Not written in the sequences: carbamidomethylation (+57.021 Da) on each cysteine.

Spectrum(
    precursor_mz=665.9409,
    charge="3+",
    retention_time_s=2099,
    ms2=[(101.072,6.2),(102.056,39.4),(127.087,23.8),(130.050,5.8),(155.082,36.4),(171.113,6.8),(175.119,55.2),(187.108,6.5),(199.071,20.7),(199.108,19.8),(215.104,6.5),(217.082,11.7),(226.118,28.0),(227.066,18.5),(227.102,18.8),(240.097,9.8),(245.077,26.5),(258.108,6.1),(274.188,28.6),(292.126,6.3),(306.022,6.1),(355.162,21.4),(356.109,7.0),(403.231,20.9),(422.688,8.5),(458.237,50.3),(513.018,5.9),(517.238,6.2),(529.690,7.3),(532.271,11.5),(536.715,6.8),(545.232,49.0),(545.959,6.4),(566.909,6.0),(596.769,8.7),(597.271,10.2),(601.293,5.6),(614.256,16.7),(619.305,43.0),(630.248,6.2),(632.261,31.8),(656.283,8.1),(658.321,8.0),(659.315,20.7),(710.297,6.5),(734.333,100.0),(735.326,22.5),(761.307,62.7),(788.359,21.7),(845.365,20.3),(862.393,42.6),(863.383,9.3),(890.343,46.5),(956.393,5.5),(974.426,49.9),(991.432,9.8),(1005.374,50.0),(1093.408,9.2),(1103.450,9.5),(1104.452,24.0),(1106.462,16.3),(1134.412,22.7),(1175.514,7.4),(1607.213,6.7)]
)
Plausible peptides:
- RGDSESEEDEQDSEEVR - 0.99
Calculated mass: 1994.7937 Da
Error: +3.6 ppm
Backbone bonds with an ion: 12 of 16
Organism: Homo sapiens
Residues the ladder does not order: R1-E5
Labelled peaks:
Imm-Q: 101.072
Imm-E: 102.056
y1: 175.119
int. SE-H2O: 199.071
int. SE: 217.082
int. ED-H2O: 227.066
int. EQ-H2O: 240.097
int. ED: 245.077
int. EQ: 258.108
y2: 274.188
y3: 403.231
a5: 517.238
y4: 532.271
b5: 545.232
y5-H2O: 601.293
b6-H2O: 614.256
y5: 619.305
b6: 632.261
y6: 734.333
b7: 761.307
y7-NH3: 845.365
y7: 862.393
b8: 890.343
y8: 991.432
b9: 1005.374
y9: 1106.462
b10: 1134.412

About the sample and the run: Organism of origin: Homo sapiens. Experimental condition: material: colorectal tissue, microdissected cells (FFPE); clinical group: cancer. Enzyme: trypsin. Fragmented using HCD.